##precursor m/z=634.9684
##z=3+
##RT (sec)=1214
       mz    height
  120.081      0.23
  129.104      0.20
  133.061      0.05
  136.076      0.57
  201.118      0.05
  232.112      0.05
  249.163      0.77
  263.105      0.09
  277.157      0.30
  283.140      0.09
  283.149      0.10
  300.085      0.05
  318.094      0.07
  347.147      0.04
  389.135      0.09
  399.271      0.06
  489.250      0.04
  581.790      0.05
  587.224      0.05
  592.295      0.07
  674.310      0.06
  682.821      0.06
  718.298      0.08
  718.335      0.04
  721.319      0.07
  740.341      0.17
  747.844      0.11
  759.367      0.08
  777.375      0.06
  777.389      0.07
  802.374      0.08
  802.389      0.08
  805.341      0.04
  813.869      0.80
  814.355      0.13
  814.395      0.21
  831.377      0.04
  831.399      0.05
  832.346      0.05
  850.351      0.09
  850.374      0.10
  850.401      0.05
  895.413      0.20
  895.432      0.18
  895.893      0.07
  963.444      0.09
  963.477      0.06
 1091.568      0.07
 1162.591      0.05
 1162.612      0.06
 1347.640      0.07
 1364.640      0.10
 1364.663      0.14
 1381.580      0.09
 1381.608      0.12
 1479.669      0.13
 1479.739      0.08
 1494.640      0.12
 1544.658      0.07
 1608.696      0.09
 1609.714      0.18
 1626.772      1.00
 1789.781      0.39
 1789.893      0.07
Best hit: IYFDSDAKIEECKDLN
P(correct): 99%
Modifications: none
Calculated mass: 1901.8717 Da
Precursor mass error: +6.1 ppm
Backbone bonds with an ion: 12 of 15
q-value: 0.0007
From protein: Mucolipin-2 (MCOLN2, Q8IZK6)
Position in protein: 263-278
Taxon: Homo sapiens
Precursor neutral mass: 1901.883 Da
Order taken from the database: S5-D6, K13-L15
Fragment ions: 120.08 immonium F | 133.06 y1 | 136.08 immonium Y | 232.11 CK internal | 249.16 a2 | 263.11 FD internal | 277.16 b2 | 300.09 DSD-H2O internal | 318.09 DSD internal | 389.14 DSDA internal | 489.25 y4 | 581.79 y10++ | 592.30 y5 | 674.31 y12-NH3++ | 682.82 y12++ | 721.32 y6 | 740.34 y13++ | 805.34 y14-NH3++ | 813.87 y14++ | 832.35 y7-H2O | 850.35 y7 | 895.41 y15++ | 963.44 y8 | 1091.57 y9 | 1162.59 y10 | 1347.64 y12-NH3 | 1364.64 y12 | 1479.67 y13 | 1608.70 y14-H2O | 1609.71 y14-NH3 | 1626.77 y14 | 1789.78 y15

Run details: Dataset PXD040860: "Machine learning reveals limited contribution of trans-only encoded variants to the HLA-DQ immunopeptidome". Taxon: Homo sapiens. Recorded for this sample: run type: fraction series; strain: IHW09075; material: HLA-homozygous B lymphoblastoid cells; medium: RPMI with 15% fetal bovine serum and sodium pyruvate; extract: HLA-DQ-bound peptides (SPVL3 antibody affinity eluate); fraction: RP-HPLC fraction 21. No digest: the peptides were measured without adding a protease. Spectrometer: TripleTOF 5600.